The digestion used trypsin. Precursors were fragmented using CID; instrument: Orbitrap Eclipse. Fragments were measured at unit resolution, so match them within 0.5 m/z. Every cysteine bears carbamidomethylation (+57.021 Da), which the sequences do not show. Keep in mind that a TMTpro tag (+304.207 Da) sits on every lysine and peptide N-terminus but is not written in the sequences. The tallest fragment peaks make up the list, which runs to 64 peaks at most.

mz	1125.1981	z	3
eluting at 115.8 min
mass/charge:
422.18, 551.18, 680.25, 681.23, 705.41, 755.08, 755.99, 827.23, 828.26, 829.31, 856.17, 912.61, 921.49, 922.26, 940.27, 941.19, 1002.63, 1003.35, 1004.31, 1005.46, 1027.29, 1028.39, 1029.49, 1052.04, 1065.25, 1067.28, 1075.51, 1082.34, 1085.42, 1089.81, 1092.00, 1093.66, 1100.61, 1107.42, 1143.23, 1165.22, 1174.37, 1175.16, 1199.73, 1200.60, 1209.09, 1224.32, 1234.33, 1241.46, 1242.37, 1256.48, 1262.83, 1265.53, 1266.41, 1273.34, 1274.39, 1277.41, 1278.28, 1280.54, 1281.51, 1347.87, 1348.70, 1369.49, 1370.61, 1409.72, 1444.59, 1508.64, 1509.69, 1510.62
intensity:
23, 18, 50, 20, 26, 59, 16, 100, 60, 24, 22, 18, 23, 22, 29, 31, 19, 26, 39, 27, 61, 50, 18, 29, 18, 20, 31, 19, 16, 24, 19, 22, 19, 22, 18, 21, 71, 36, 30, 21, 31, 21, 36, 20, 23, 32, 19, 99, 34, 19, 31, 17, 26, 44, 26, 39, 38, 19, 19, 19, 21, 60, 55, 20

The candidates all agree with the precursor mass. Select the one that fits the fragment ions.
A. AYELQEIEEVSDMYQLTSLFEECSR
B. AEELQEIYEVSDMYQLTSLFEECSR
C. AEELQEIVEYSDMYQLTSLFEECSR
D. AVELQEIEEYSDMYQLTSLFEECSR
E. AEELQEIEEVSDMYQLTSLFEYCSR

B

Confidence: 99%
What each peak is:
* 422.18 = y3+
* 551.18 = y4+
* 680.25 = y5+
* 681.23 = y5+ isotope
* 705.41 = b9++
* 827.23 = y6+
* 828.26 = y6+ isotope
* 921.49 = b13++
* 940.27 = y7+
* 1003.35 = b14++
* 1004.31 = b6+
* 1005.46 = b6+ isotope
* 1027.29 = y8+
* 1028.39 = y8+ isotope
* 1174.37 = b17++
* 1241.46 = y10+
* 1274.39 = b19++
* 1280.54 = b8+
* 1281.51 = b8+ isotope
* 1347.87 = b20++
* 1369.49 = y11+
* 1370.61 = y22++
* 1409.72 = b9+
* 1508.64 = b10+
* 1509.69 = b10+ isotope